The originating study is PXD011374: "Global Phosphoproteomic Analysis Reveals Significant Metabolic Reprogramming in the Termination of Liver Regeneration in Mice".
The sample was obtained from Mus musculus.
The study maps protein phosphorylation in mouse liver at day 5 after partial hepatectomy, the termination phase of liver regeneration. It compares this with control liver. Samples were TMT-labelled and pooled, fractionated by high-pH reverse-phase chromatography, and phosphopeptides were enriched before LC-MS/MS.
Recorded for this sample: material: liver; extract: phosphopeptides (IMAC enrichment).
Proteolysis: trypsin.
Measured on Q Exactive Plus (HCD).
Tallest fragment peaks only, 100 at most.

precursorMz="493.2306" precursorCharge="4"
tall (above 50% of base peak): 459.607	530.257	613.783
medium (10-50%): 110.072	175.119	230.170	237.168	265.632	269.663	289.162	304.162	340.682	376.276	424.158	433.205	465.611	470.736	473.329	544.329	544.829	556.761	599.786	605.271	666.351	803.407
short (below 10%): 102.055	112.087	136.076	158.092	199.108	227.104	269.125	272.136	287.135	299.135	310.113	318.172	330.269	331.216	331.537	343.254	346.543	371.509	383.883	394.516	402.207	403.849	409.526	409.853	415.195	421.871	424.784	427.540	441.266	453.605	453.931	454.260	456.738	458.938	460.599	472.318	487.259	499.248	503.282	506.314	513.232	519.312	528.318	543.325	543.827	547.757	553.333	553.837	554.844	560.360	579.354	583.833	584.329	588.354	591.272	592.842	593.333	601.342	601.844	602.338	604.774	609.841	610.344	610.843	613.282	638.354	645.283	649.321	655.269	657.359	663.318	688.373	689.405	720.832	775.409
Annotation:
m/z 175.119: y1
m/z 304.162: y2
m/z 433.205: y3
m/z 530.257: y4
m/z 265.632: y4++
m/z 645.283: y5
m/z 343.254: b1
m/z 503.282: b2
m/z 666.351: b3
m/z 803.407: b4
m/z 402.207: b4++
m/z 470.736: b5++
m/z 499.248: b6++
m/z 556.761: b7++
m/z 371.509: b7+++
m/z 613.783: b8++
m/z 409.526: b8+++
m/z 663.318: b9++
m/z 720.832: b10++
m/z 158.092: y1-NH3
m/z 287.135: y2-NH3
m/z 415.195: y3-H2O
m/z 547.757: b7-H2O++
m/z 604.774: b8-H2O++
m/z 605.271: b8-NH3++
m/z 638.354: a3
m/z 775.409: a4
m/z 199.108: PE-CO internal
m/z 227.104: PE internal
m/z 310.113: HGD internal
m/z 424.158: HGDN internal
m/z 102.055: immonium E
m/z 110.072: immonium H
m/z 112.087: immonium R-NH3
m/z 136.076: immonium Y
m/z 230.170: whole tag
Candidate sequences: {"[TMT6plex]-IC[Carbamidomethyl]YHHGDNVDPEER": 0.99}
Mods: a TMT 6/10/11-plex tag on the N-terminus and carbamidomethylation on C2 | Formula: C80[13C]4H125N24[15N]O28S | Theoretical neutral mass: 1968.8951 Da | Precursor error: -0.9 ppm | Explained intensity: 52% | Backbone bonds with an ion: 13 of 13 | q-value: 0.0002 | From protein: Peroxisomal sarcosine oxidase (Pipox, Q9D826)